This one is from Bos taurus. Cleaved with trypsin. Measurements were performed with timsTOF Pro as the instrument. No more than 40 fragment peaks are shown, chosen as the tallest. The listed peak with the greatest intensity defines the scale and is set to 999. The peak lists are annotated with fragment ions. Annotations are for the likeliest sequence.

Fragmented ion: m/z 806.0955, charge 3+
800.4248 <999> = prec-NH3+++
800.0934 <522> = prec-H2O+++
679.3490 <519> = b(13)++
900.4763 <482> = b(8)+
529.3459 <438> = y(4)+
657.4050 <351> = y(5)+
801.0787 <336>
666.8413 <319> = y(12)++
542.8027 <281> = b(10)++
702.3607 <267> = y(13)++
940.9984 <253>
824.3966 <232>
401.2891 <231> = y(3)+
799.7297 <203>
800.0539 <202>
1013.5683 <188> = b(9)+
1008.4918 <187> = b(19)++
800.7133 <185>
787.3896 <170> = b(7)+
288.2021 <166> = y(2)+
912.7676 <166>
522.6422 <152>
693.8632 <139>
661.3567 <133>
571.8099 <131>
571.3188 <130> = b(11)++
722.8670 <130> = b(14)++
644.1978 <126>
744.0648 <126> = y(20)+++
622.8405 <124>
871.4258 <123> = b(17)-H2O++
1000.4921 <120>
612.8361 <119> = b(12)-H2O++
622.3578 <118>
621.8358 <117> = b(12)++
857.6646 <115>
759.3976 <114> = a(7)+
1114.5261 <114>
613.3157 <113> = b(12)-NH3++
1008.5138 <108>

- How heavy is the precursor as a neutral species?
  Applying (m/z − 1.00728) × 3 yields 2415.265 Da.

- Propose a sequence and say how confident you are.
  SVSEDRLLIAGTDSSDLQQILR
Confidence: 0.99
Also possible: none in contention